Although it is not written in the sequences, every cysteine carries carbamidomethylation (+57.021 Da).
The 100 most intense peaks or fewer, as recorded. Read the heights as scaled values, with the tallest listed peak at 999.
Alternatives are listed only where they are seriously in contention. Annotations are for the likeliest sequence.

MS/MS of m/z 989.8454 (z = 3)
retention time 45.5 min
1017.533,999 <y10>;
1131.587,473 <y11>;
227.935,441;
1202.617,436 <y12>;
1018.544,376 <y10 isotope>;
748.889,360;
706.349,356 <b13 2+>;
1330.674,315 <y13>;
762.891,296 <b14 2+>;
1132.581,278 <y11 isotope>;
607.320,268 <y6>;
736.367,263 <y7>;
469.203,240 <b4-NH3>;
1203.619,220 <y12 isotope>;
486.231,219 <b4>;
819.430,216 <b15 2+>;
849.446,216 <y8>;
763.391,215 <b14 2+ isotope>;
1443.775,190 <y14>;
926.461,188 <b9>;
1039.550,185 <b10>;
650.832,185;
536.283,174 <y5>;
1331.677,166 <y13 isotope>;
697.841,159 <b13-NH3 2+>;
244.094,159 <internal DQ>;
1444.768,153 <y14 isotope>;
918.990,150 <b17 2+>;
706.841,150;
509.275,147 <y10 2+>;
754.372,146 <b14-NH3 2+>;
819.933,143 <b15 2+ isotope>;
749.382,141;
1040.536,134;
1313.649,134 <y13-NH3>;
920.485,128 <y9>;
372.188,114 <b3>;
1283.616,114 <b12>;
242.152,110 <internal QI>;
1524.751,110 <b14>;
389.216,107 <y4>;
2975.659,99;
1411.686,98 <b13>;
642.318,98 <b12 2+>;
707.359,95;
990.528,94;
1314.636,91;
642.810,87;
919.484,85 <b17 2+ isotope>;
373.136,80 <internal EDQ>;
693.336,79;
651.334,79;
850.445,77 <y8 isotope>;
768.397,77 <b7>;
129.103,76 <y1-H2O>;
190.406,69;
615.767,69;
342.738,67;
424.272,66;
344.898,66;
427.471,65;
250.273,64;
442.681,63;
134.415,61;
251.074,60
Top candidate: KDQNPGKGTLEDQIIQANPALEAFGNAK [firm]
Mods: none | Chemical formula: C128H207N37O44 | Theoretical neutral mass: 2966.5098 Da | Precursor mass error: +1.6 ppm | Protein: Myosin-6 (GW7_06150, G5ASL9) | Protein's organism: Heterocephalus glaber | Observed mass: 2966.514 Da

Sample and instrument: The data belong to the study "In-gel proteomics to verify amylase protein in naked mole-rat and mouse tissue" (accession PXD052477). The study covers Mus musculus and Heterocephalus glaber. Recorded for this sample: extract: in-gel tryptic digest. The sample was digested using trypsin. Instrument used: Orbitrap Exploris 480. Fragmentation used: HCD.